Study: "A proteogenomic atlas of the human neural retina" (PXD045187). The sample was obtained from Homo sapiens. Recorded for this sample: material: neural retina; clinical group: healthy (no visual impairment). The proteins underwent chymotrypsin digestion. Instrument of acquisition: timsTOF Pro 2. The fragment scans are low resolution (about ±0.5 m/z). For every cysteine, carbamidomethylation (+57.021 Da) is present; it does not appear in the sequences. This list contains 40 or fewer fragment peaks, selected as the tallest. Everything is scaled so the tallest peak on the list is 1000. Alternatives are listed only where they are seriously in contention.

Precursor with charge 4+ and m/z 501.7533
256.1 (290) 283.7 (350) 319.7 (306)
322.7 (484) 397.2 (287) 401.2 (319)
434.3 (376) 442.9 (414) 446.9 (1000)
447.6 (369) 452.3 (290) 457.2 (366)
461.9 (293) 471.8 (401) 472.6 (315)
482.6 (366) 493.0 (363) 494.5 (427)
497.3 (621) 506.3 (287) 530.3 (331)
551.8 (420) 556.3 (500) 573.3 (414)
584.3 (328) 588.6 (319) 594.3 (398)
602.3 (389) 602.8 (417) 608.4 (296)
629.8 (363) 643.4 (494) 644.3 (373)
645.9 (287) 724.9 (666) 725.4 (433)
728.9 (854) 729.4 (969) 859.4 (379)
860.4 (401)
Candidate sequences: {"KRPSSSASTKDSESPRHF": "very likely"}
PTMs: none; Calculated mass: 2002.9821 Da; Mass error: +1.0 ppm; Intensity explained: 29%; Backbone bonds with an ion: 5 of 17; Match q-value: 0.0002; Species: Homo sapiens; Measured neutral mass: 2002.984 Da
Marked peaks:
y13(2+) or b14(2+)	724.9
p-H2O(4+)	497.3
y4 or b5	556.3
y5 or b6	643.4
y9(2+)	551.8
b11(2+)	573.3
y16(2+)	860.4
y10(2+)	602.3
y7	859.4
b8(2+)	401.2
y11(2+)	645.9